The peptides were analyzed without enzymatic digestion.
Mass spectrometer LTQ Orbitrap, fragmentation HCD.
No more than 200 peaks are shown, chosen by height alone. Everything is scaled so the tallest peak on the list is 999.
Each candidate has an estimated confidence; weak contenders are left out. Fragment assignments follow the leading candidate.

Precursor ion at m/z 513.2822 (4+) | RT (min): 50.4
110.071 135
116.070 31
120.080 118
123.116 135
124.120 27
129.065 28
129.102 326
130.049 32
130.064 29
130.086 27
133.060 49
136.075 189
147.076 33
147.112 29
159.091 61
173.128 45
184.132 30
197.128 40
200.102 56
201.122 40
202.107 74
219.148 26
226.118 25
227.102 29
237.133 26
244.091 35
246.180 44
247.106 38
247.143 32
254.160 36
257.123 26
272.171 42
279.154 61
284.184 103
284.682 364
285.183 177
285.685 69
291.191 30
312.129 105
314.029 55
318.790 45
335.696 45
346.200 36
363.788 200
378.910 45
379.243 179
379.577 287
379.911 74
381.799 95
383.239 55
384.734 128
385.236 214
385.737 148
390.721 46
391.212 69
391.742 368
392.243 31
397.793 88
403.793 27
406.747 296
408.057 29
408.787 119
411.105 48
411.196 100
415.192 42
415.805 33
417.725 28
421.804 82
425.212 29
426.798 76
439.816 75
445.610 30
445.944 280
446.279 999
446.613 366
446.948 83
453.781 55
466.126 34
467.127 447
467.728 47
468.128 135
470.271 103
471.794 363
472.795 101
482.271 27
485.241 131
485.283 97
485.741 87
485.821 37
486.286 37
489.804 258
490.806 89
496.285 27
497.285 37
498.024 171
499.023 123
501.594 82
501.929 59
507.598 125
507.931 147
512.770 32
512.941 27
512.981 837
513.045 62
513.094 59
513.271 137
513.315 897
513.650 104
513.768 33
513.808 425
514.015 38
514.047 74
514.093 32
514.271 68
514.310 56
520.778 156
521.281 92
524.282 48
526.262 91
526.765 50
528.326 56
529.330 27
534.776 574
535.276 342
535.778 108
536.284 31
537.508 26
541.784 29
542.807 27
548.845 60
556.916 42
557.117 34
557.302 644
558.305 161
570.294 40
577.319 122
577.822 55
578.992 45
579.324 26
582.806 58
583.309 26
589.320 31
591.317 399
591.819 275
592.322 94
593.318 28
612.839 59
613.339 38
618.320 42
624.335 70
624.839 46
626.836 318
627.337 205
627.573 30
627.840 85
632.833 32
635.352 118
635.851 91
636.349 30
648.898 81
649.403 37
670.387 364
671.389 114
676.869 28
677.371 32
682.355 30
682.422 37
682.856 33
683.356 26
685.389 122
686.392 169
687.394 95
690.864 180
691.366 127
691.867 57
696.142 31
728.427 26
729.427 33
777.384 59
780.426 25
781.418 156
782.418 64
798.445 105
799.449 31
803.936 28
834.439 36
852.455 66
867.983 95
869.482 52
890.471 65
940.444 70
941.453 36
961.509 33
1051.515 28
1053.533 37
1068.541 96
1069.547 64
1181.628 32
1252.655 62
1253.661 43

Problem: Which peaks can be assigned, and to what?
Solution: 147.112: y1 | 246.180: y2 | 383.239: y3 | 470.271: y4 | 557.302: y5 | 279.154: y5²⁺ | 670.387: y6 | 335.696: y6²⁺ | 798.445: y7 | 869.482: y8 | 961.509: y17²⁺ | 485.241: b8²⁺ | 1068.541: b9 | 534.776: b9²⁺ | 1181.628: b10 | 591.317: b10²⁺ | 1252.655: b11 | 626.836: b11²⁺ | 690.864: b12²⁺ | 834.439: b15²⁺ | 129.102: y1-H2O | 130.086: y1-NH3 | 780.426: y7-H2O | 781.418: y7-NH3 | 390.721: y7-H2O²⁺ | 391.212: y7-NH3²⁺ | 852.455: y8-NH3 | 1051.515: b9-NH3 | 526.262: b9-NH3²⁺ | 582.806: b10-NH3²⁺ | 618.320: b11-NH3²⁺ | 682.355: b12-NH3²⁺ | 312.129: internal SSH | 411.196: internal SSHV | 425.212: internal ISSH | 110.071: H immonium | 136.075: Y immonium | 485.741: b8²⁺ 13C | 526.765: b9-NH3²⁺ 13C | 535.276: b9²⁺ 13C | 535.778: b9²⁺ 13C2 | 536.284: b9²⁺ 13C3 | 558.305: y5 13C | 583.309: b10-NH3²⁺ 13C | 591.819: b10²⁺ 13C | 592.322: b10²⁺ 13C2 | 627.337: b11²⁺ 13C | 627.840: b11²⁺ 13C2 | 671.389: y6 13C | 682.856: b12-NH3²⁺ 13C | 683.356: b12-NH3²⁺ 13C2 | 691.366: b12²⁺ 13C | 691.867: b12²⁺ 13C2 | 782.418: y7-NH3 13C | 799.449: y7 13C | 1069.547: b9 13C | 1253.661: b11 13C

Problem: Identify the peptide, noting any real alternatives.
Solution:
* KYYGTREAVIAQISSHVK	99%